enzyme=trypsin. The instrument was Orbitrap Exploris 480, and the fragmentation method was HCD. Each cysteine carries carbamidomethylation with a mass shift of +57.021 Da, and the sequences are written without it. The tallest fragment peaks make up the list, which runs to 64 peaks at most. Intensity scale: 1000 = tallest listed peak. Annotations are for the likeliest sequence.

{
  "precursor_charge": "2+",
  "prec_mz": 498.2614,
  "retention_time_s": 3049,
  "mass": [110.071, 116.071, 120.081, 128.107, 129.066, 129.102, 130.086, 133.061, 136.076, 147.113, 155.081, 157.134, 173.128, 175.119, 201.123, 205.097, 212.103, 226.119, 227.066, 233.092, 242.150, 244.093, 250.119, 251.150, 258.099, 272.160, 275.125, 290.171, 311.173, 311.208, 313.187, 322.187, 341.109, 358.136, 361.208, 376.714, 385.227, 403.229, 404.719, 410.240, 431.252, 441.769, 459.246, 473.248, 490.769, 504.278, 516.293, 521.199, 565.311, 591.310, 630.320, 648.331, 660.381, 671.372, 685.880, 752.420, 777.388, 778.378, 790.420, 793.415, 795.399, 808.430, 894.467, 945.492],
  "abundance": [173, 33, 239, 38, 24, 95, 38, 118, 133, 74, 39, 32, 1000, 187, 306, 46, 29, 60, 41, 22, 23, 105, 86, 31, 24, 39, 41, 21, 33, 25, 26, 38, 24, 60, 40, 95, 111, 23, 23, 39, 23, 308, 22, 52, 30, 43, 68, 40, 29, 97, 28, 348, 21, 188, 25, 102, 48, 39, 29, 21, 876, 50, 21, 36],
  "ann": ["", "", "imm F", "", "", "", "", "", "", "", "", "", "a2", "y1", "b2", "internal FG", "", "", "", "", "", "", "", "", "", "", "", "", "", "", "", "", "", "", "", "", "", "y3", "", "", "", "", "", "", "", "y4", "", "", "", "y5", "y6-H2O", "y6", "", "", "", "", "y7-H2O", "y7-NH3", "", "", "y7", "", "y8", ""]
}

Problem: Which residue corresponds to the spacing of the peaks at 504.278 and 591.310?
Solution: They sit 87.032 apart, and that matches serine (S) (residue mass 87.032).

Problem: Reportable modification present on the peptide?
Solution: No modifications to list.

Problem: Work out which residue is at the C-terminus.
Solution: R (arginine).

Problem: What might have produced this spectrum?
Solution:
- TVFGSTLDR: 99%

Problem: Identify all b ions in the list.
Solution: b2.

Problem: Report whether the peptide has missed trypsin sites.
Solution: None were missed.

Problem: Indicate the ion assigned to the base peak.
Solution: The peak at m/z 173.128 is assigned to a2, which represents the first 2 residues (TV), charge 1+, minus CO.

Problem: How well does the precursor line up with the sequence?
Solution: Calculated m/z: 498.2615; error: -0.1 ppm.